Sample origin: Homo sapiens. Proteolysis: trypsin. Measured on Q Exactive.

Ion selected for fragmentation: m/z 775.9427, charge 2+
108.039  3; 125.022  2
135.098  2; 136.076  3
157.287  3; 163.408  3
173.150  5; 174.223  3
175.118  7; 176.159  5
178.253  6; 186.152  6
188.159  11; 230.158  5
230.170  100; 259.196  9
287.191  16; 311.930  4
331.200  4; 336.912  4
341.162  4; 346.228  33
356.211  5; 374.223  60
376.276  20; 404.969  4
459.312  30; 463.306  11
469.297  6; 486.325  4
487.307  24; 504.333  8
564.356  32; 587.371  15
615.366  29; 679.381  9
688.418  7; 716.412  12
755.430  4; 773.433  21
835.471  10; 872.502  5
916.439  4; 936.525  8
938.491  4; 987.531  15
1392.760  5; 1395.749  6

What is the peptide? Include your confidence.
[TMT6plex]-GSIQTGVDTSK[TMT6plex] (0.99)

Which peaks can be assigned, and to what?
y1 = 376.276, y2 = 463.306, y3 = 564.356, y4 = 679.381, y6 = 835.471, y7 = 936.525, b1 = 287.191, b2 = 374.223, b3 = 487.307, b4 = 615.366, b5 = 716.412, b6 = 773.433, b7 = 872.502, b8 = 987.531, b2-H2O = 356.211, b3-H2O = 469.297, b6-H2O = 755.430, a1 = 259.196, a2 = 346.228, a3 = 459.312, a4 = 587.371, a5 = 688.418, intact tag = 230.170

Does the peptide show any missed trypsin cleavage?
None.

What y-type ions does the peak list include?
y1, y2, y3, y4, y6 and y7.

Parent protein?
Perilipin-4 (PLIN4, Q96Q06), residues 251 to 261.

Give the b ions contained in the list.
b1, b2, b3, b4, b5, b6, b7 and b8.